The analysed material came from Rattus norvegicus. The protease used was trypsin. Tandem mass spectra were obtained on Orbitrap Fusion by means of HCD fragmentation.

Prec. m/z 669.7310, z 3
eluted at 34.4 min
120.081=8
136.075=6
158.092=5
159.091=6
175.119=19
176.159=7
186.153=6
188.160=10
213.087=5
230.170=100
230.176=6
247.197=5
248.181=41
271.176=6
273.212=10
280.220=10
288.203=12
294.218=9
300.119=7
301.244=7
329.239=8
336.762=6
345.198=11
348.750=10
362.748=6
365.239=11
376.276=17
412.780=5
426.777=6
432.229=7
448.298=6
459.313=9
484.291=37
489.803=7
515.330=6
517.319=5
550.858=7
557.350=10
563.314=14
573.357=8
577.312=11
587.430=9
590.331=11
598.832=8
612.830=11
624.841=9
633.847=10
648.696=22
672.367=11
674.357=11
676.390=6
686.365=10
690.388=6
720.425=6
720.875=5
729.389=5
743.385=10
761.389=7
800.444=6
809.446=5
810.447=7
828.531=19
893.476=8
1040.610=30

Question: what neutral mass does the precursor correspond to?
2006.171 Da, from (m/z − 1.00728) × 3.

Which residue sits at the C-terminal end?
Arginine, written R.

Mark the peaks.
175.119 [y1 +R] | 288.203 [y2 +L] | 515.330 [y5 +AGV] | 828.531 [y8 +SLI] | 1040.610 [y10 +PD] | 587.430 [b1 +(+229.16)-K(+229.16)] | 294.218 [b1^2] | 362.748 [b2^2 +H] | 426.777 [b3^2 +Q] | 484.291 [b4^2 +D] | 590.331 [b6^2 +PD] | 633.847 [b7^2 +S] | 690.388 [b8^2 +L] | 158.092 [y1-17] | 271.176 [y2-17] | 624.841 [b7-18^2] | 300.119 [internal PDS] | 230.170 [whole tag]

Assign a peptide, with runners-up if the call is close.
(+229.16)-K(+229.16)HQDPDSLIAGVLR - 99%

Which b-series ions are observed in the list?
b1, b2, b3, b4, b6, b7 and b8.

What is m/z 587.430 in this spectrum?
The peak at m/z 587.430 is b1: the first residue (K), charge 1+.

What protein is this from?
TBC1 domain family member 17 (Tbc1d17, A6JAS9), residues 23 to 36.

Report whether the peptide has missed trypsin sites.
Count: 1. Location: after K1.